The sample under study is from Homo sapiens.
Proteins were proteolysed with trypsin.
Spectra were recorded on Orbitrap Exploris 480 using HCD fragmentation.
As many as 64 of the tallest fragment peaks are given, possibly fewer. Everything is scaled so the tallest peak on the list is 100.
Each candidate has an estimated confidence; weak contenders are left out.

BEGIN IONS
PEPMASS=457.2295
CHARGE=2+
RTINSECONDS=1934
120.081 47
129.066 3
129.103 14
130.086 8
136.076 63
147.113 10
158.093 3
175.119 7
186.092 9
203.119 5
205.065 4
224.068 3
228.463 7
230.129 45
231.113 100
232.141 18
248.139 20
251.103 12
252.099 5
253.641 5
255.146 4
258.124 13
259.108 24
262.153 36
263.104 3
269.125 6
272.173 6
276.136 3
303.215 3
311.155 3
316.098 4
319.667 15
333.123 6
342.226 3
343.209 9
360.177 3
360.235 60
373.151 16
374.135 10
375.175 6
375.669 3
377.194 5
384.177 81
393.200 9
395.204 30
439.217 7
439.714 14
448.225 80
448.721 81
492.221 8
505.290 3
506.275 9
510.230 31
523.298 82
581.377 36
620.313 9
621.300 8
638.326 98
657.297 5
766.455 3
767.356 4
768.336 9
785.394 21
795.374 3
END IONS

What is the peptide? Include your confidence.
QFDYGRK 99%

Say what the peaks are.
147.11 [y1+], 303.22 [y2+], 360.24 [y3+], 523.30 [y4+], 262.15 [y4++], 638.33 [y5+], 319.67 [y5++], 785.39 [y6+], 393.20 [y6++], 276.14 [b2+], 384.18 [b6++], 129.10 [y1-H2O+], 130.09 [y1-NH3+], 342.23 [y3-H2O+], 343.21 [y3-NH3+], 505.29 [y4-H2O+], 506.28 [y4-NH3+], 253.64 [y4-NH3++], 620.31 [y5-H2O+], 621.30 [y5-NH3+], 311.16 [y5-NH3++], 258.12 [b2-H2O+], 259.11 [b2-NH3+], 373.15 [b3-H2O+], 374.14 [b3-NH3+], 375.18 [b6-H2O++], 375.67 [b6-NH3++], 248.14 [a2+], 448.23 [parent-H2O++], 448.72 [parent-NH3++], 263.10 [int FD], 377.19 [int YGR], 492.22 [int DYGR], 120.08 [imm(F)], 136.08 [imm(Y)]

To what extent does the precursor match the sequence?
-1.0 ppm, based on a calculated m/z of 457.2300.

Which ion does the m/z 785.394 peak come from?
m/z 785.394: y6+, the last 6 residues (FDYGRK), charge 1+.

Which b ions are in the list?
b2 and b6.